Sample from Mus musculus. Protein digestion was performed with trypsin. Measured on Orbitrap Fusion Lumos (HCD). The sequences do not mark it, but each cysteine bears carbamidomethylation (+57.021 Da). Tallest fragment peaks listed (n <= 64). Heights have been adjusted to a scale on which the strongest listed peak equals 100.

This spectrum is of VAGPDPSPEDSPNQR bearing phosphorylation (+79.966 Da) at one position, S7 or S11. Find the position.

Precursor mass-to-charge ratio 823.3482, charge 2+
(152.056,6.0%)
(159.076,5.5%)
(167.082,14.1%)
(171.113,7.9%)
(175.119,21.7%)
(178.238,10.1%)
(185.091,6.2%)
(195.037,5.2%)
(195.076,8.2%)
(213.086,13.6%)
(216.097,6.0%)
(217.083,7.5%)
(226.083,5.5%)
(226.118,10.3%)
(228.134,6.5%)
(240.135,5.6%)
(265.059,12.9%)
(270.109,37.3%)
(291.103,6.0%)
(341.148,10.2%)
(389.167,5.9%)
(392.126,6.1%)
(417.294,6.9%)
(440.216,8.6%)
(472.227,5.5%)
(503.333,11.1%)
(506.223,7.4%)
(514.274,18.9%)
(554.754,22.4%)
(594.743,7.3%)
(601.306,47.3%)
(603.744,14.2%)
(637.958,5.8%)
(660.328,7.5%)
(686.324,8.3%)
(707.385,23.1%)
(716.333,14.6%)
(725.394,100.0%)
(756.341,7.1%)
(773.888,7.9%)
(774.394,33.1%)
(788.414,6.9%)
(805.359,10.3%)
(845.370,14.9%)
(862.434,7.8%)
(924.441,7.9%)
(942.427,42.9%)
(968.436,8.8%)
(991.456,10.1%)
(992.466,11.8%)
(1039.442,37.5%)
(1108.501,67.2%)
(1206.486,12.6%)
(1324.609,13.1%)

Placement on S7 fits y5 at 601.306, y7 at 845.370 and y8 at 942.427; placement on S11 does not. The modification is assigned to S7: VAGPDPS[Phospho]PEDSPNQR.

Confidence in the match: near certain
Fragment annotation: y1 (175.12), y4 (514.27), y5 (601.31), y6 (716.33), y7 (845.37), y8 (942.43), y10 (1206.49), y10^2 (603.74), b2 (171.11), b3 (228.13), b5 (440.22), y9-H3PO4^2 (506.22), y10-H3PO4 (1108.50), y10-H3PO4^2 (554.75), y10-H2O^2 (594.74), int. AGP (226.12), int. GPD (270.11), int. AGPD (341.15)